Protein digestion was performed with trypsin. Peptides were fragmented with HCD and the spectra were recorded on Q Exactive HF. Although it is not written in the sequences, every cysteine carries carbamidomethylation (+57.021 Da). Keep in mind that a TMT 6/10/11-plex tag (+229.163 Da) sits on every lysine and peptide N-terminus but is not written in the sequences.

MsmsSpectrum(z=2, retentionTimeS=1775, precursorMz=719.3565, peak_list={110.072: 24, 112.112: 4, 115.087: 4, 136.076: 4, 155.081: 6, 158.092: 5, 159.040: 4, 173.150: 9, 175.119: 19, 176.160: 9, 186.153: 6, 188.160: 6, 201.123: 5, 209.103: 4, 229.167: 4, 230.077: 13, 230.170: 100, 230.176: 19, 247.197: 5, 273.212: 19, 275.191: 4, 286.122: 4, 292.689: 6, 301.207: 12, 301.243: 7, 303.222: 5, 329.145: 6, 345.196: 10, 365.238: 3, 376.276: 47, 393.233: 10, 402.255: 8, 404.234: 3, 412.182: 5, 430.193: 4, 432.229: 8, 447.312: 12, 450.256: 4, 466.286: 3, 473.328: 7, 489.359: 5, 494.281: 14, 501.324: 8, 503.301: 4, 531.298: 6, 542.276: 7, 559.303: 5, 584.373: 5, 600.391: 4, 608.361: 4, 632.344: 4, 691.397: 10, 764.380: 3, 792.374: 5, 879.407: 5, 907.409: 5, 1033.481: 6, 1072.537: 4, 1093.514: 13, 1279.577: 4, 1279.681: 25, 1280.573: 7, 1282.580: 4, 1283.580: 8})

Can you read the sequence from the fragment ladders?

Precursor m/z 719.3565, charge 2+, neutral mass 1436.698 Da.

Take water plus a proton (19.018) as the start and read the y series from the C-terminus:
y1 175.119: +156.101 = R
y? 559.303: +384.184 = a gap (residues unknown)
y? 907.409: +348.106 = a gap (residues unknown)
y? 1093.514: +186.105 = a mass that would fit S + V
Last y ion to whole peptide (MH+): 344.19 = D with the terminal +229.16

Starting from a proton (1.007), the b series reads from the N-terminus:
b1 345.196: +344.189 = D with the terminal +229.16
b2 432.229: +87.033 = S
b3 531.298: +99.069 = V
b4 632.344: +101.046 = T
b5 792.374: +160.030 = C(+57.02)
b6 879.407: +87.033 = S
b8 1033.481: +154.074 = a mass that would fit G + P
From the final b ion to the full peptide (MH+, water subtracted): 386.21 = a gap (residues unknown)

Given the precursor mass, the b ion at 1033.481 and the y ion at 175.119 break bonds that are 230.11 apart: a mass that would fit M + V

Partial sequence: DSVTCS[154.074][230.11]R.

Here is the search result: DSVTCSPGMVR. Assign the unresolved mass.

154.074 Da is PG, whose residues add up to 154.074.
230.11 Da is MV, whose residues add up to 230.109.
The peptide's calculated mass is 1436.695 Da.

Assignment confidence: 0.99
Peak labels:
158.092,y1-NH3
175.119,y1
230.170,intact tag
345.196,b1
404.234,a2
432.229,b2
503.301,a3
531.298,b3
542.276,y5-NH3
559.303,y5
632.344,b4
764.380,a5
792.374,b5
879.407,b6
907.409,y8
1033.481,b8
1093.514,y10